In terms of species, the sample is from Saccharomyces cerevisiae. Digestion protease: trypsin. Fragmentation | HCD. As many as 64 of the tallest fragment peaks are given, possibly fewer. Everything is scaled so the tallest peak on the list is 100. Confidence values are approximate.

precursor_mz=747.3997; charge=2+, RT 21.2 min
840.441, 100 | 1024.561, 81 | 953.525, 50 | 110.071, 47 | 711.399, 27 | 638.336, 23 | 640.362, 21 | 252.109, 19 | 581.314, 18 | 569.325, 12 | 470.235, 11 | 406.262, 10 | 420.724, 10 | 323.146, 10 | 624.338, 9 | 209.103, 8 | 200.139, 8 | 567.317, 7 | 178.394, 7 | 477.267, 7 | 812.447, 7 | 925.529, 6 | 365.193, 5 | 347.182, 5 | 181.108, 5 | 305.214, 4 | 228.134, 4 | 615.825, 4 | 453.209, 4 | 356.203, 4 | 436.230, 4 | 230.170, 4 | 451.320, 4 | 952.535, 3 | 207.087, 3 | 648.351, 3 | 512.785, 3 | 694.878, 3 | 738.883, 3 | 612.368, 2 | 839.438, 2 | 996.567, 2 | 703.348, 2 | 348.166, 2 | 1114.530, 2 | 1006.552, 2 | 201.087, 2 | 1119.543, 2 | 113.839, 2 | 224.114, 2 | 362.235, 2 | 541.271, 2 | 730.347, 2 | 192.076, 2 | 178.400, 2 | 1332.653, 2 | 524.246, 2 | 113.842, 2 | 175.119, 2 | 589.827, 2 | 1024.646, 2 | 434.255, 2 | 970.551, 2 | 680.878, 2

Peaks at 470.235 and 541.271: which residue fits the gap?
Difference 71.036, in line with alanine (A) (residue mass 71.037).

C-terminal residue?
It is serine (S).

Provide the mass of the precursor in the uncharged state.
The expression (m/z − 1.00728) × 2 evaluates to 1492.785 Da.

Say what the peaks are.
110.071 = immonium H, 181.108 = int AH-CO, 200.139 = int NI-CO, 201.087 = int AE, 209.103 = int AH, 224.114 = int HN-CO, 228.134 = int NI, 252.109 = int HN, 305.214 = cleaved tag, 323.146 = int AHN, 365.193 = int HNI, 406.262 = b1, 436.230 = int IAHN, 453.209 = y4-NH3, 470.235 = y4, 524.246 = y5-NH3, 541.271 = y5, 569.325 = b2, 581.314 = b8^2+, 612.368 = a3, 638.336 = b9^2+, 640.362 = b3, 694.878 = b10^2+, 711.399 = b4, 738.883 = parent-NH3^2+, 812.447 = a5, 840.441 = b5, 925.529 = a6, 953.525 = b6, 996.567 = a7, 1006.552 = b7-H2O, 1024.561 = b7

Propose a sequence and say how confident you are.
(+304.21)-TYAAEIAHNIS, 0.99

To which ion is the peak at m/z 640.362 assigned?
The signal at m/z 640.362 is annotated b3: the first 3 residues (TYA), charge 1+.

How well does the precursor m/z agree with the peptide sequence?
Calculation gives m/z 747.3996, hence an error of +0.1 ppm.

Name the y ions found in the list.
y4 and y5.

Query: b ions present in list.
b1, b2, b3, b4, b5, b6, b7, b8, b9 and b10.